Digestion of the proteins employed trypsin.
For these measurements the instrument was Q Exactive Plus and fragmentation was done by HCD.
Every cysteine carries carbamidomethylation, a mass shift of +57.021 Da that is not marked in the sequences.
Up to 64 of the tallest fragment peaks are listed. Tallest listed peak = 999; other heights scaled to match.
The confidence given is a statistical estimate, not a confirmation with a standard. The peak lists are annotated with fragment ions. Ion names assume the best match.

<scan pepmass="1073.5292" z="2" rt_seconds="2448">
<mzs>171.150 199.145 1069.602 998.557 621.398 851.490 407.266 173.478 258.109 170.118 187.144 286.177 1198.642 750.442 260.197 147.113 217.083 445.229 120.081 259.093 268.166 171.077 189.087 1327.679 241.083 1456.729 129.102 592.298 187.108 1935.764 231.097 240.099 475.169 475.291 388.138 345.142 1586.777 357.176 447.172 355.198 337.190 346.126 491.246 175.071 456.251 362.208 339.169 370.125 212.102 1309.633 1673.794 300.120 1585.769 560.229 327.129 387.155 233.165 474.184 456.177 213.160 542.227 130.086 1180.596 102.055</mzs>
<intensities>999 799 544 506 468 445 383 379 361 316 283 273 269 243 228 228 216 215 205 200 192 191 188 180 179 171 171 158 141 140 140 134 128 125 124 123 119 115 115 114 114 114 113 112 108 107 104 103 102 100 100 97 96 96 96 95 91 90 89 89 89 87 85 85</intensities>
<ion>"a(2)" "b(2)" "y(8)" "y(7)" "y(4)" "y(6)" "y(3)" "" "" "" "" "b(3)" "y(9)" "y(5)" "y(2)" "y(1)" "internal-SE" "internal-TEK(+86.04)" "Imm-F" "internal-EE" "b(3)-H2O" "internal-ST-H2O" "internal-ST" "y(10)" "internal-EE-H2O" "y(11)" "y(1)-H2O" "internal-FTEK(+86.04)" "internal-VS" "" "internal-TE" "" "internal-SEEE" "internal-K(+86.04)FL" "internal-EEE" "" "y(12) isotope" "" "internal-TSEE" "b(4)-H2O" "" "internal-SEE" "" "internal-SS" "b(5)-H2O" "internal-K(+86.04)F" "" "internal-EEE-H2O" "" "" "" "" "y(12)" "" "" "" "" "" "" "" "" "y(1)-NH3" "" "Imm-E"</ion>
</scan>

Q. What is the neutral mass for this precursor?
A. Mass (neutral) 2145.044 Da, computed as (m/z − 1.00728) × 2.

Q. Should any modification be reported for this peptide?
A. Modified: yes (hydroxyisobutyrylation on K15).

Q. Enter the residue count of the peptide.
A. 18 amino acid residues.

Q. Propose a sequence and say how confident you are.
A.
1. VVSSTSEEEEAFTEK(+86.04)FLK - 90%